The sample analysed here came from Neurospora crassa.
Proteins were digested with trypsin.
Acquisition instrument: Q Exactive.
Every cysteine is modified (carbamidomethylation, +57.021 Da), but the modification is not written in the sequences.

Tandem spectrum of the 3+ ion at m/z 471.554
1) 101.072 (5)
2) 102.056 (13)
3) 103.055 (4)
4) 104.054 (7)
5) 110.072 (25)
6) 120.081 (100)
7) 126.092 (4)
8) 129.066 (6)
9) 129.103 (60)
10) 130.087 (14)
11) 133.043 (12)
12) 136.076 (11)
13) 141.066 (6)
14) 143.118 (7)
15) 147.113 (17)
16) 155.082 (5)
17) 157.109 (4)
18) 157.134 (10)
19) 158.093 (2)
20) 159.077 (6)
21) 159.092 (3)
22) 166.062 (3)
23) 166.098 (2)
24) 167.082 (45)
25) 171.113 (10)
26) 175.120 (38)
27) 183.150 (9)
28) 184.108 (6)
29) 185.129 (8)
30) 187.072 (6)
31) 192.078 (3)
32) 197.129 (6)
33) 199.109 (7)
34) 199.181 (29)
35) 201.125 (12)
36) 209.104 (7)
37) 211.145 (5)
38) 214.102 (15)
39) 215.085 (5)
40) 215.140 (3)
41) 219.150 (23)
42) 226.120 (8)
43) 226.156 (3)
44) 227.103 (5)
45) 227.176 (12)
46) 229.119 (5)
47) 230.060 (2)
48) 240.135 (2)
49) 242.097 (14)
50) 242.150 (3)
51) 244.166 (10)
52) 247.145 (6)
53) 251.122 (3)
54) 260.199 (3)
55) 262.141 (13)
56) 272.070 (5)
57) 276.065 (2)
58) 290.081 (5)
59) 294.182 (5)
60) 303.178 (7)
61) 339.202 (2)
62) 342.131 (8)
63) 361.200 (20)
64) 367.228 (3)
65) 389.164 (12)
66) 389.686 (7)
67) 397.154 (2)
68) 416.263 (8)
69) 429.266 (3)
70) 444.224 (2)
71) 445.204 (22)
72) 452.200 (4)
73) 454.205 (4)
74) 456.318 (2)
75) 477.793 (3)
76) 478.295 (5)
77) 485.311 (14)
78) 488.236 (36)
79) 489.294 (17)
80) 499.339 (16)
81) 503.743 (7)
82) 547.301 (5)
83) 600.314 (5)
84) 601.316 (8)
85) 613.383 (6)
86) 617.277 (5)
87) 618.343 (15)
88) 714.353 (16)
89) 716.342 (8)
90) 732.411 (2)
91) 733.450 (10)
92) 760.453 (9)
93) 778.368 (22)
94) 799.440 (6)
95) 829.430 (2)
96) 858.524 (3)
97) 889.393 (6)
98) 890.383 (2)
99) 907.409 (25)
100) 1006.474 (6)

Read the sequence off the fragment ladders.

The neutral mass of the precursor (m/z 471.554, 3+) is 1411.640 Da.

The y series is read from the C-terminus and starts from water plus a proton (19.018):
y1 175.120: +156.102 = R
y2 361.200: +186.080 = W
y3 489.294: +128.094 = K
y4 618.343: +129.049 = E
y5 778.368: +160.025 = C(+57.02)
y6 907.409: +129.041 = E
y7 1006.474: +99.065 = V
Delta mass, final y ion to intact peptide (MH+): 406.17 = unidentified residues

Together the steps give [gap 406.17]VECEKWR, with each open stretch written as its mass.

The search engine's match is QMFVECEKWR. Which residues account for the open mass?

Gap 406.17 -> QMF (406.167)
Peptide mass: 1411.638 Da (calculated).

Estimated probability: 99%
Marked peaks: 175.12 (y1); 361.20 (y2); 489.29 (y3); 618.34 (y4); 778.37 (y5); 389.69 (y5++); 907.41 (y6); 454.21 (y6++); 1006.47 (y7); 503.74 (y7++); 157.11 (y1-H2O); 158.09 (y1-NH3); 600.31 (y4-H2O); 601.32 (y4-NH3); 889.39 (y6-H2O); 890.38 (y6-NH3); 445.20 (y6-H2O++); 242.10 (b2-H2O); 389.16 (b3-H2O); 488.24 (b4-H2O); 617.28 (b5-H2O); 101.07 (a1); 444.22 (internal-EKW); 102.06 (immonium E); 104.05 (immonium M); 120.08 (immonium F); 133.04 (immonium C(cam)); 159.09 (immonium W)